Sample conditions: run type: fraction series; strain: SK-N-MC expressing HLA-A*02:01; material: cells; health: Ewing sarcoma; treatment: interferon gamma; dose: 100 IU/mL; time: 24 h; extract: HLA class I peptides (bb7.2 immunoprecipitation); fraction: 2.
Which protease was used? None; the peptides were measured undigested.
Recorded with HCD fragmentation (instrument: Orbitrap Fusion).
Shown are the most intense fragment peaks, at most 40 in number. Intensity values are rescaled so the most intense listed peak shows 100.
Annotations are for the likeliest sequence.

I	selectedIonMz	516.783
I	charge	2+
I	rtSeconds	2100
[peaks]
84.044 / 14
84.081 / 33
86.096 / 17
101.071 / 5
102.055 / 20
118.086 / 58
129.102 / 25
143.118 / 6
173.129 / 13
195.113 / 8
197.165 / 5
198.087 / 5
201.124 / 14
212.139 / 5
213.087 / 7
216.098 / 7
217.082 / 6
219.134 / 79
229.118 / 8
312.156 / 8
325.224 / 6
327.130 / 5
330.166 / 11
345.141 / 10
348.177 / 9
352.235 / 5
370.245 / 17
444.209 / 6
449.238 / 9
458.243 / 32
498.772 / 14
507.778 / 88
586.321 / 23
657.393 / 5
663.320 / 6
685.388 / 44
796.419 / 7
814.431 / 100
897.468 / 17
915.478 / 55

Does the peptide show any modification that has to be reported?
No modification to report.

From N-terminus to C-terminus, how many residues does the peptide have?
It has 9 residues.

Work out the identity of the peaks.
y1 = 118.086, y2 = 219.134, y3 = 348.177, y6 = 663.320, b3 = 370.245, b5 = 586.321, b6 = 685.388, b7 = 814.431, b8 = 915.478, b8++ = 458.243, y2-H2O = 201.124, y3-H2O = 330.166, b3-H2O = 352.235, b7-H2O = 796.419, b8-H2O = 897.468, b8-H2O++ = 449.238, a6 = 657.393, parent-H2O++ = 507.778, QS-H2O internal = 198.087, QS internal = 216.098, SE internal = 217.082, EV internal = 229.118, QSE-H2O internal = 327.130, QSE internal = 345.141, QSEV internal = 444.209, E-H2O immonium = 84.044, K-NH3 immonium = 84.081, L/I immonium = 86.096, Q immonium = 101.071, E immonium = 102.055

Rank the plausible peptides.
KIQSEVETV [99%]

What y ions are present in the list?
y1, y2, y3 and y6.